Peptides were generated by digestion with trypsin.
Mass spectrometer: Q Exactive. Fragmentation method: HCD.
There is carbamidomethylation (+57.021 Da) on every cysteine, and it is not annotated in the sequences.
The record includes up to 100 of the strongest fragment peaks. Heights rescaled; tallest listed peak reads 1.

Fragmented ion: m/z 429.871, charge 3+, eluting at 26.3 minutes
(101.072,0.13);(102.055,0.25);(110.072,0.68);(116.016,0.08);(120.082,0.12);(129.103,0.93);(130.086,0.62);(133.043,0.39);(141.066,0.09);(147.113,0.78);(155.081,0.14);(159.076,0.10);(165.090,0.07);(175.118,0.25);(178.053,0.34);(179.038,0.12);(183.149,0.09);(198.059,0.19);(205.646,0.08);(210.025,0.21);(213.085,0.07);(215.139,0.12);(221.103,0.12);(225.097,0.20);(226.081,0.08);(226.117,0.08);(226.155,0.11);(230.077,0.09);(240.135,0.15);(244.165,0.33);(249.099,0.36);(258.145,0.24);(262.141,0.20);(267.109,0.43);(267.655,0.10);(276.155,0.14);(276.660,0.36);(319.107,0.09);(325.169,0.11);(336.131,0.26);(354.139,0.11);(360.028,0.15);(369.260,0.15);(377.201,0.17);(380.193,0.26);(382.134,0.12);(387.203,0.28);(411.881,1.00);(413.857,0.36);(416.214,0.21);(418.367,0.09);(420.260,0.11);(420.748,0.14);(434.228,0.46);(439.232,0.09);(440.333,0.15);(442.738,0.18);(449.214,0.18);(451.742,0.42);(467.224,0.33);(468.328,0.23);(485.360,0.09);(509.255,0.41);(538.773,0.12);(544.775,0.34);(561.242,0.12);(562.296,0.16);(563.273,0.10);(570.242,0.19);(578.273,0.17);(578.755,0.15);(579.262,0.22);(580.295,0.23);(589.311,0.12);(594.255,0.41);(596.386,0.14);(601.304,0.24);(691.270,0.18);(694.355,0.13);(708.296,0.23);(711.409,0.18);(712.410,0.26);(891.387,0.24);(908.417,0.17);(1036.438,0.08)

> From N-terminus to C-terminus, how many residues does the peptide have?
11 residues in total.

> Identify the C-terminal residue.
Lysine [K].

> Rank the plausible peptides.
IEHSLNCGTEK (0.99)

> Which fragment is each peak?
102.055: immonium E
110.072: immonium H
129.103: y_1-18
130.086: y_1-17
133.043: immonium C(cam)
147.113: y_1
215.139: a_2
258.145: y_2-18
276.155: y_2
319.107: internal CGT
336.131: internal EHS-18
354.139: internal EHS
377.201: y_3
380.193: b_3
416.214: y_4-18
434.228: y_4
439.232: a_4
449.214: b_4-18
467.224: b_4
562.296: b_5-18
578.755: y_10-18^2
594.255: y_5
691.270: y_6-17
694.355: b_6
708.296: y_6
891.387: y_8-17
908.417: y_8

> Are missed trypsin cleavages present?
No, none.